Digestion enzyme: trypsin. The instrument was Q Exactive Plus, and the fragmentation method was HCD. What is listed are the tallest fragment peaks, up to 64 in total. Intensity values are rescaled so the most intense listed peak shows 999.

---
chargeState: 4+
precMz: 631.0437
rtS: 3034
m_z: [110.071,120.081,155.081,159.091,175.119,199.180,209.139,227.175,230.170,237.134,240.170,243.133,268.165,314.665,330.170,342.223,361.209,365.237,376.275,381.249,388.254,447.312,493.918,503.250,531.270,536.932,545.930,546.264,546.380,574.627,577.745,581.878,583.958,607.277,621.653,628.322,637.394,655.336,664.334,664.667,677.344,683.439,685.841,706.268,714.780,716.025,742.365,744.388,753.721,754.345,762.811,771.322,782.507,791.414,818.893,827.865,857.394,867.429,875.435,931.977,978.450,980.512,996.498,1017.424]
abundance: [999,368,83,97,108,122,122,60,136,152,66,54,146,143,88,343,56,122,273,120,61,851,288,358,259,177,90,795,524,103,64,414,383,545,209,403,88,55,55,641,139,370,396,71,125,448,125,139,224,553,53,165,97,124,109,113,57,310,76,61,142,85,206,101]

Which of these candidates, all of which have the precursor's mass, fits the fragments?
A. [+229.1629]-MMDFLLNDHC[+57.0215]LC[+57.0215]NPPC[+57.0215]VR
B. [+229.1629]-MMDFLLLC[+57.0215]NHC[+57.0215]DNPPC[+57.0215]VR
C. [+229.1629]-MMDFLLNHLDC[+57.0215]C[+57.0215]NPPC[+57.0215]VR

[+229.1629]-MMDFLLLC[+57.0215]NHC[+57.0215]DNPPC[+57.0215]VR, labeled B. The matched b and y ions number 12 for A, 16 for B and 12 for C.

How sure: very strong, 99%
Fragment ions:
110.071,imm(H)
754.345,b4
607.277,b3
628.322,y5
120.081,imm(F)
867.429,b5
531.270,y4
771.322,y12++
314.665,y5++
230.170,intact tag
714.780,y11++
742.365,y6
827.865,y13++
175.119,y1
1017.424,y8
980.512,b6
706.268,y11-NH3++
577.745,y9++
857.394,y7
361.209,b1
762.811,y12-NH3++